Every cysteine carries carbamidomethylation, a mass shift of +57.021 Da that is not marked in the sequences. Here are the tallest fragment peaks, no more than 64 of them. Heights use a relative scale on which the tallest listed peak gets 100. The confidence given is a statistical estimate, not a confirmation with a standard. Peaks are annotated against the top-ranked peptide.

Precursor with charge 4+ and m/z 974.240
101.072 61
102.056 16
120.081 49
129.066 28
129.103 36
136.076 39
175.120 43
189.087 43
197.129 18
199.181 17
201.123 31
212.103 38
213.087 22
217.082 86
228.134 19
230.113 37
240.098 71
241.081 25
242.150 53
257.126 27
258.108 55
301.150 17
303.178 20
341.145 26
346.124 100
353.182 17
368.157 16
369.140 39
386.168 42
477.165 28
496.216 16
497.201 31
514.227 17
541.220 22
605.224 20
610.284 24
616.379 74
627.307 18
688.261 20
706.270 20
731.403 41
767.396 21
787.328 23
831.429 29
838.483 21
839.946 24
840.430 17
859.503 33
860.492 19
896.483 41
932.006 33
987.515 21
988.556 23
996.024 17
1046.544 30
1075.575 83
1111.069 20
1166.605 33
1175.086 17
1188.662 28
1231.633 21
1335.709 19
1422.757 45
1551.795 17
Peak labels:
175.120 → y1
303.178 → y2
616.379 → y5
731.403 → y6
859.503 → y7
988.556 → y8
1075.575 → y9
1188.662 → y10
1335.709 → y11
1422.757 → y12
839.946 → y14^2
896.483 → y15^2
932.006 → y16^2
996.024 → y17^2
1046.544 → y18^2
1111.069 → y19^2
1175.086 → y20^2
1231.633 → y21^2
987.515 → y25^3
217.082 → b2
346.124 → b3
477.165 → b4
605.224 → b5
706.270 → b6
767.396 → y13-17^2
831.429 → y14-17^2
1166.605 → y20-17^2
688.261 → b6-18
787.328 → b7-18
189.087 → a2
201.123 → int. TV
212.103 → int. QT-18
228.134 → int. VQ
230.113 → int. QT
240.098 → int. QE-18
242.150 → int. QL
257.126 → int. QQ
258.108 → int. QE
301.150 → int. TQA
368.157 → int. QQE-18
386.168 → int. QQE
514.227 → int. QQEQ
101.072 → immonium Q
102.056 → immonium E
120.081 → immonium F
Shortlist:
1) SEEMQTVQQEQLLQETQALQQSFLSEKDSLLQR as its M+1 isotope | 0.90
Modifications: none | Formula: C164H270N46O61S | Calculated mass: 3891.9160 Da | Bonds covered: 24 of 32 | Taxon: Homo sapiens | Measured neutral mass: 3892.931 Da (M+1 peak) | Stretches of unproven order: S1-E2, V7-Q8, Q9-L12, S29-L31

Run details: Derived from Homo sapiens. Conditions of this sample: material: peripheral blood mononuclear cells; treatment: inflammatory stimulation plus dexamethasone; extract: nuclear proteins; method: Q Exactive LC-MS/MS. Proteins were cut into peptides with trypsin. Fragmentation used: HCD.